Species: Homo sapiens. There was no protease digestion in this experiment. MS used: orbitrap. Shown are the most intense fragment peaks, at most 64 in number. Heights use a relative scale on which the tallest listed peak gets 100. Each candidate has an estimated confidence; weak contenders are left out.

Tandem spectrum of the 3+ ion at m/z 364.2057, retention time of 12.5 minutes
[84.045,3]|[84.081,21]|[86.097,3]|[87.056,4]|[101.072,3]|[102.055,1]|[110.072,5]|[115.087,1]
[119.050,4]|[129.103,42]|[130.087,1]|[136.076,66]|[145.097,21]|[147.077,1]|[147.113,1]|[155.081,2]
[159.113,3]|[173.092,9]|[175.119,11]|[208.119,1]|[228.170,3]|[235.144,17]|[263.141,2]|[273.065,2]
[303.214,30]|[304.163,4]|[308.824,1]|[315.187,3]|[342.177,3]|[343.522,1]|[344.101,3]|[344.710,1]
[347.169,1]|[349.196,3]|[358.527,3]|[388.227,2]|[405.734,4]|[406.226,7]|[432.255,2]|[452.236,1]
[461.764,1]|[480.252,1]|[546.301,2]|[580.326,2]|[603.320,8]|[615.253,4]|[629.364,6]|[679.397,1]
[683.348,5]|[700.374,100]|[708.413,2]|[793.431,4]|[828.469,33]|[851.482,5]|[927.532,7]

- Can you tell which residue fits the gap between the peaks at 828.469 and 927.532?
  The gap equals 99.063 and corresponds to valine (V), which has a residue mass of 99.068.

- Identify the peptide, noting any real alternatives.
  YVKPGNKER
Match confidence: high

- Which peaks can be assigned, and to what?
  700.374,y6
136.076,imm Y
828.469,y7
84.081,imm K-NH3
235.144,a2
175.119,y1
603.320,y5
406.226,y7-NH3++
927.532,y8
683.348,y6-NH3
304.163,y2
405.734,y7-H2O++
87.056,imm N
358.527,precursor-NH3+++
84.045,imm E-H2O
228.170,internal VK
342.177,y6-NH3++
432.255,y3
546.301,y4
155.081,internal PG
263.141,b2
208.119,y3-NH3++
102.055,imm E

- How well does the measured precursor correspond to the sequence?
  The error is +2.0 ppm, given a calculated m/z of 364.2050.

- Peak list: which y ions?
  y1, y2, y3, y4, y5, y6, y7 and y8.